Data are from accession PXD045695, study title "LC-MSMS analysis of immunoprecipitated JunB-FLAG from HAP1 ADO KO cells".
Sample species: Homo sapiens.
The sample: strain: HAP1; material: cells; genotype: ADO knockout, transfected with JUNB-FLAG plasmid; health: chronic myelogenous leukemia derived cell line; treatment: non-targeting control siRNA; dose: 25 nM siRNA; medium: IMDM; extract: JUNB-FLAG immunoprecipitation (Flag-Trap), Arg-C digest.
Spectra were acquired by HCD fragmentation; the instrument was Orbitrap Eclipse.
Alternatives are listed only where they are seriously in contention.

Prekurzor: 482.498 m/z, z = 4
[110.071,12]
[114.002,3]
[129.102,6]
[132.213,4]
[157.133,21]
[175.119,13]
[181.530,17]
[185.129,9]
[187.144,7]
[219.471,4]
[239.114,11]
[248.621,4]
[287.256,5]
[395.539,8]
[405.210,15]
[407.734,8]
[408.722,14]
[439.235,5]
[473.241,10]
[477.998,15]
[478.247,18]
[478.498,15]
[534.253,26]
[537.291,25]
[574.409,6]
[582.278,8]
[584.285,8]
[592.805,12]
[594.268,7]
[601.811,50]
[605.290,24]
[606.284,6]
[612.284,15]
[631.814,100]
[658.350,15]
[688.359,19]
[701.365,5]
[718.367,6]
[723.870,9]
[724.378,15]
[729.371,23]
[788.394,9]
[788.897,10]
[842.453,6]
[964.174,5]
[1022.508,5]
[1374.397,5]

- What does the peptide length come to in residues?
  Its length is 15 residues.

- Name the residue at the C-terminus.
  Arginine, written R.

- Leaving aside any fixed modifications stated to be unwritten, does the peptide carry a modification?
  No, none.

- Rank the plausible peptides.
  HTIEMIEKEQREVER (confidence 0.99)

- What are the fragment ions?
  imm(H) at 110.07, y1 at 175.12, b2 at 239.11, y6^2 at 408.72, y10^3 at 439.24, y7^2 at 473.24, parent-H2O^4 at 478.00, parent-NH3^4 at 478.25, parent-NH3^4+i at 478.50, y8^2 at 537.29, a5 at 584.29, y9-H2O^2 at 592.81, b5-H2O at 594.27, y9^2 at 601.81, b5 at 612.28, y10^2 at 658.35, y11^2 at 723.87, y11^2+i at 724.38, y12^2 at 788.39, y12^2+i at 788.90
Likely also present: ALVREC[Carbamidomethyl]LAETER, 3+, precursor 482.92. Ions: b2 at 185.13, y3 at 405.21, y4 at 534.25, y5 at 605.29, b6 at 729.37, b7 at 842.45